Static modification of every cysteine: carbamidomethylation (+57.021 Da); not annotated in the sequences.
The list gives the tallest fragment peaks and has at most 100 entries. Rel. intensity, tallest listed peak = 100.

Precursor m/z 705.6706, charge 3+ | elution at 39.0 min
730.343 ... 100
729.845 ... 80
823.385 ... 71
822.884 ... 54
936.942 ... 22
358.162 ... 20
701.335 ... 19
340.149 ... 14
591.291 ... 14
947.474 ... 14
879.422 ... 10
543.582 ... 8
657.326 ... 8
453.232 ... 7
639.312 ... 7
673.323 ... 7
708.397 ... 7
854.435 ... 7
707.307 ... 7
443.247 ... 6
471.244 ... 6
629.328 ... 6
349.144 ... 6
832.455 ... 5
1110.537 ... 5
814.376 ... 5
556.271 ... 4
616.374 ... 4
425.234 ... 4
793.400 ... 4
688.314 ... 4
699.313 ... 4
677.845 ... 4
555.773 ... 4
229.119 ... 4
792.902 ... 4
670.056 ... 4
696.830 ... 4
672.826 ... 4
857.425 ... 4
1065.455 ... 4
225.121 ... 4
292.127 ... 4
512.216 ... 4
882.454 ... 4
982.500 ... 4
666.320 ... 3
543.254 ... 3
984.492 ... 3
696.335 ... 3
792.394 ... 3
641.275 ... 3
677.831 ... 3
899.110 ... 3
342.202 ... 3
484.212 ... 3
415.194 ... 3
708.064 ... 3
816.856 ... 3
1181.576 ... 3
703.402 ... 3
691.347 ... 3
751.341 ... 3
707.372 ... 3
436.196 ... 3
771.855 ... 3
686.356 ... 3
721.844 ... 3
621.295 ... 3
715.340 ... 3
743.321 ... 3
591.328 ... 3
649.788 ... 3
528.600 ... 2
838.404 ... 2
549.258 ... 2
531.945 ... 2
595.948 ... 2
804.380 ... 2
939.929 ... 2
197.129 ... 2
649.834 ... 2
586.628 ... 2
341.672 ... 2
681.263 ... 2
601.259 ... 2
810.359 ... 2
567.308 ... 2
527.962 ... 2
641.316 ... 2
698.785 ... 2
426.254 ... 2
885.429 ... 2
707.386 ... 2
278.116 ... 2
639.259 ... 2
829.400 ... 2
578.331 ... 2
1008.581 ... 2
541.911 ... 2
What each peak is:
730.343: y13++ isotope
729.845: y13++
823.385: y14++ isotope
822.884: y14++
936.942: y16++
358.162: b3
701.335: y12++
340.149: b3-H2O
591.291: y10++
947.474: y8
879.422: y15++
657.326: b5
453.232: b4-H2O
639.312: b5-H2O
443.247: a4
471.244: b4
629.328: a5
832.455: y7
1110.537: y9
814.376: b14++
556.271: y9++ isotope
616.374: y5
555.773: y9++
229.119: internal LD
672.826: y11++
225.121: b2-H2O
292.127: internal GYA
984.492: y17-H2O++
696.335: b6-H2O
342.202: internal LDL
415.194: internal DLW
1181.576: y10
703.402: y6
Candidate: ELDLWGGYAYDESKDVVR - 0.99
Modifications: none | Error: -2.7 ppm | Bond coverage: 13 of 17 | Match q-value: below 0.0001 | Stretches of unproven order: E1-L2, D15-R18

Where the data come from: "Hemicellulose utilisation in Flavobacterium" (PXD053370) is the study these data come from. The sample comes from Flavobacterium sp. F52. Conditions of this sample: strain: DSM2064 (UW101); material: whole cells; medium: minimal A medium with xyloglucan. Enzyme used for proteolysis: trypsin. Acquisition instrument: Orbitrap Fusion.